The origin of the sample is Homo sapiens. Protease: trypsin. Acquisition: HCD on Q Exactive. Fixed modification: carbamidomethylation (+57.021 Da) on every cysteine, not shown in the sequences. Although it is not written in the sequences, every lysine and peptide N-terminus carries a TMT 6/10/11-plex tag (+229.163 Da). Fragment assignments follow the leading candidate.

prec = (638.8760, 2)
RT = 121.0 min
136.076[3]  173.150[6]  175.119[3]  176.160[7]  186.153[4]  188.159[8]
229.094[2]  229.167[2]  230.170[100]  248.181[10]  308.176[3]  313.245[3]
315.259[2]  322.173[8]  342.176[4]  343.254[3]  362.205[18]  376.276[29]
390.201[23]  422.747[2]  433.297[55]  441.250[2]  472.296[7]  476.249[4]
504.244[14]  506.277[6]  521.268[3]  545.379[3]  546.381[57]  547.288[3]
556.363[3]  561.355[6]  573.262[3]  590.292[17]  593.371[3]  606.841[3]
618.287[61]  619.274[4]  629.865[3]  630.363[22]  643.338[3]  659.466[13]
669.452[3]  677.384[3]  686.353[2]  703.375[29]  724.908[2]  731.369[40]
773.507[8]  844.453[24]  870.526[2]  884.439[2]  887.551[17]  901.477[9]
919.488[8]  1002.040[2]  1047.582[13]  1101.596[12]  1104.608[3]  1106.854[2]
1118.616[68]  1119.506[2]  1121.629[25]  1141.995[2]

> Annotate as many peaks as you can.
y(1) +K at 376.28, y(2) +G at 433.30, y(3) +L at 546.38, y(4) +I at 659.47, y(5) +N at 773.51, y(6) +N at 887.55, b(1) +C at 390.20, b(2) +N at 504.24, b(3) +N at 618.29, b(4) +I at 731.37, b(5) +L at 844.45, b(6) +G at 901.48, y(6)-NH3 at 870.53, a(1) at 362.21, a(2) at 476.25, a(3) at 590.29, a(4) at 703.38, parent-H2O++ at 629.87, parent-NH3++ at 630.36, int(NN) at 229.09, int(NNI) at 342.18, whole tag at 230.17

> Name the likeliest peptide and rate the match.
  CNNILGK	0.99

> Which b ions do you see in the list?
b1, b2, b3, b4, b5 and b6.

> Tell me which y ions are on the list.
y1, y2, y3, y4, y5 and y6.